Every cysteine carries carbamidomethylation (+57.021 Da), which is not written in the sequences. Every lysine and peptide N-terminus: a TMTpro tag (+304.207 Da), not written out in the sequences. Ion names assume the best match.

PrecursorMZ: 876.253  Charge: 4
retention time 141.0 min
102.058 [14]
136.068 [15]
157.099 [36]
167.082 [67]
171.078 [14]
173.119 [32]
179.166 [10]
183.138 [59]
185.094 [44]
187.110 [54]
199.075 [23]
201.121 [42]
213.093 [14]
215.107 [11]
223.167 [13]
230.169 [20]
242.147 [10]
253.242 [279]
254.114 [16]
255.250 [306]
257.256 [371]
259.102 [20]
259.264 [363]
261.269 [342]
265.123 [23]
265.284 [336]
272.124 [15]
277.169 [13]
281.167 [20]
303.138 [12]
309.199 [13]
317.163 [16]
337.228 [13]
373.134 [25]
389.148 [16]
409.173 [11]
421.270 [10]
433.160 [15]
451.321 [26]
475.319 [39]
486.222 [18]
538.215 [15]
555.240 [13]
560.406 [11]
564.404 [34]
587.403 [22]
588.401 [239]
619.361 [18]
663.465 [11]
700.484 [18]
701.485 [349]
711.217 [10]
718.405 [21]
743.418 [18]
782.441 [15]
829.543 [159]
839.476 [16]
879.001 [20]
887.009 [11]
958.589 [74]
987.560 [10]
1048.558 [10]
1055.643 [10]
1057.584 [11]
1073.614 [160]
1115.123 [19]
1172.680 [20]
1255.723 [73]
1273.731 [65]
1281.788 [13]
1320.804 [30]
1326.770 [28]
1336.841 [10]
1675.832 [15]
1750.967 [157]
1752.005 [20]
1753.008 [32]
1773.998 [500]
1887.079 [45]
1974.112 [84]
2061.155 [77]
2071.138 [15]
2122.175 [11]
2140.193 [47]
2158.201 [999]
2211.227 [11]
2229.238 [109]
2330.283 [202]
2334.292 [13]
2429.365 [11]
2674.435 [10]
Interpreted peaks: 451.321 -> y1 +K; 564.404 -> y2 +L; 663.465 -> y3 +V; 718.405 -> y10^2+; 782.441 -> y11^2+ +Q; 1773.998 -> y13 +PI; 1887.079 -> y14 +L; 1974.112 -> y15 +S; 987.560 -> y15^2+; 2061.155 -> y16 +S; 2158.201 -> y17 +P; 2229.238 -> y18 +A; 1115.123 -> y18^2+; 2330.283 -> y19 +T; 2429.365 -> y20 +V; 475.319 -> b2 +LG; 588.401 -> b3 +L; 701.485 -> b4 +I; 829.543 -> b5 +Q; 958.589 -> b6 +E; 1073.614 -> b7 +D; 1172.680 -> b8 +V; 1273.731 -> b9 +T; 879.001 -> y13-NH3^2+; 2140.193 -> y17-H2O; 2211.227 -> y18-H2O; 1255.723 -> b9-H2O; 1326.770 -> b10-H2O; 560.406 -> a3; 201.121 -> internal VT; 242.147 -> internal IQ; 254.114 -> internal PSS-H2O; 272.124 -> internal PSS; 373.134 -> internal QED; 486.222 -> internal IQED
Call: LGLIQEDVTAPSSLPIQDRPESSTVLK, probability 90%
Modifications: only the fixed ones | Elemental formula: C142[13C]14H263N35[15N]4O50 | Calculated monoisotopic mass: 3500.9587 Da | Explained intensity: 54% | Bond coverage: 18 of 26 | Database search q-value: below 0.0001 | Order not shown by the fragments: L1-G2, P15-I16, D18-T24

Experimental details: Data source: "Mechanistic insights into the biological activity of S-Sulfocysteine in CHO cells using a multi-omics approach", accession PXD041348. The sample is from Cricetulus griseus. Sample conditions: run type: fraction series; strain: CHO-K1 GS; material: cells; extract: tryptic peptides, high pH reversed-phase fraction; fraction: fraction 3. Digestion: trypsin. The mass spectrometer used for acquisition was timsTOF Pro.